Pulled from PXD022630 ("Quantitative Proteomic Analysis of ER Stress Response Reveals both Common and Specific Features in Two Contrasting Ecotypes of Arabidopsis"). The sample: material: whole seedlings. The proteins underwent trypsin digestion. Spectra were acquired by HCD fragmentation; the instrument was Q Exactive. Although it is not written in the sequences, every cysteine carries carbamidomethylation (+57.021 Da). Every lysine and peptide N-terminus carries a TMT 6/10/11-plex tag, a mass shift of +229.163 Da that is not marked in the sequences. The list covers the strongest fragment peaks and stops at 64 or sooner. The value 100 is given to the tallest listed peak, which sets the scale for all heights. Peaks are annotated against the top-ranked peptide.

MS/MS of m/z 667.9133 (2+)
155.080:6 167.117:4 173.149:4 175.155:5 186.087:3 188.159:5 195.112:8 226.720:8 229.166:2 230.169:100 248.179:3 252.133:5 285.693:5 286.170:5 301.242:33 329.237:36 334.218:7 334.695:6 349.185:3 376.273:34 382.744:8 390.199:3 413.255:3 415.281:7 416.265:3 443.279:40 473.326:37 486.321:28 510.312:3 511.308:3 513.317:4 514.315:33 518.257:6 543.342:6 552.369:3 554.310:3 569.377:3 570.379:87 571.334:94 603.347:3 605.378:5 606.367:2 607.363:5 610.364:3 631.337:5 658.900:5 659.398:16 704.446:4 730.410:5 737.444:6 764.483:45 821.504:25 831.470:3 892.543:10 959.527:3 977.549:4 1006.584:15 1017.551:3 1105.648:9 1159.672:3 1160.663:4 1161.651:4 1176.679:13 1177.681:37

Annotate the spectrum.
376.273: y1 +K
473.326: y2 +P
570.379: y3 +P
334.218: y4^2 +P
764.483: y5 +P
382.744: y5^2
821.504: y6 +G
892.543: y7 +A
1006.584: y8 +N
329.237: b1 +V
443.279: b2 +N
514.315: b3 +A
571.334: b4 +G
552.369: y3-H2O
554.310: b4-NH3
301.242: a1
415.281: a2
486.321: a3
543.342: a4
658.900: p-H2O^2
659.398: p-NH3^2
155.080: int(GP)
167.117: int(PP-CO)
186.087: int(NA)
195.112: int(PP)
252.133: int(GPP)
349.185: int(GPPP)
230.169: tag ion

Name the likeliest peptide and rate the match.
VNAGPPPPK
Confidence: near certain
Alternatives: -
Likely interfering peptide: CQIVTQK/2 at m/z 667.90, with b2 518.257, y3 605.378, b3 631.337, y4 704.446, b4 730.410